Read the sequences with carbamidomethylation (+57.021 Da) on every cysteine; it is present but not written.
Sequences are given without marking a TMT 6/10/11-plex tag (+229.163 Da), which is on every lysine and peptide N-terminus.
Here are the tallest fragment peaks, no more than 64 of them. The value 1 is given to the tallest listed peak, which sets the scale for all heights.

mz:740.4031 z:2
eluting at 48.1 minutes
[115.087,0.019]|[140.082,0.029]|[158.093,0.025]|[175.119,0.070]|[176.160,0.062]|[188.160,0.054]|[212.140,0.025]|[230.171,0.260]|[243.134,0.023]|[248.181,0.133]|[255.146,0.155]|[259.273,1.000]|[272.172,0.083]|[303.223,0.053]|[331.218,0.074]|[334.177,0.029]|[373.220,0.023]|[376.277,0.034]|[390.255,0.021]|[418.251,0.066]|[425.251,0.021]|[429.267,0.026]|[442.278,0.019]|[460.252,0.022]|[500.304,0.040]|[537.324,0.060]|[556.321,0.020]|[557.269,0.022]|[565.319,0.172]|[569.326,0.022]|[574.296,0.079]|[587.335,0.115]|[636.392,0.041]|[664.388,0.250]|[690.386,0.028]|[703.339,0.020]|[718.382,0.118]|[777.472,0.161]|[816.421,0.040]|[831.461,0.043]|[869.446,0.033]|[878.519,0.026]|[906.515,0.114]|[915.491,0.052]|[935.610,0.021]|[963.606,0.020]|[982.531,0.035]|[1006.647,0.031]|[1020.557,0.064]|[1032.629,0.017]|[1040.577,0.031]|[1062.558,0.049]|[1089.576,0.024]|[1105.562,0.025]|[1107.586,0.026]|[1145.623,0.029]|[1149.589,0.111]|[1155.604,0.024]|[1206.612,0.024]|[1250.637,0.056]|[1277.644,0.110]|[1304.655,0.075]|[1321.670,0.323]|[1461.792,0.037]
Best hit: TSFVLENSTPR
Certainty: 0.99
Modified residues: only the fixed ones
Molecular formula: C62[13C]4H107N16[15N]O21
Precursor mass error: -1.0 ppm
Matched intensity: 45%
Bonds covered: 10 of 10
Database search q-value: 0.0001
Fragment annotation: 158.093 [y1-NH3], 175.119 [y1], 230.171 [cleaved tag], 255.146 [y2-NH3], 272.172 [y2], 303.223 [a1], 331.218 [b1], 334.177 [int SFV], 373.220 [y3], 390.255 [a2], 418.251 [b2], 460.252 [y4], 537.324 [a3], 557.269 [y5-NH3], 565.319 [b3], 574.296 [y5], 636.392 [a4], 664.388 [b4], 703.339 [y6], 777.472 [b5], 816.421 [y7], 878.519 [a6], 906.515 [b6], 915.491 [y8], 1020.557 [b7], 1062.558 [y9], 1089.576 [b8-H2O], 1107.586 [b8], 1149.589 [y10]

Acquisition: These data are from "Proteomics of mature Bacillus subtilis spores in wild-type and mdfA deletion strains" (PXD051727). Species sampled: Bacillus subtilis PY79. Recorded for this sample: strain: PY79; material: mature spores; extract: high pH reversed-phase peptide fraction; fraction: 5. Digestion enzyme: trypsin. Instrument of acquisition: Orbitrap Fusion.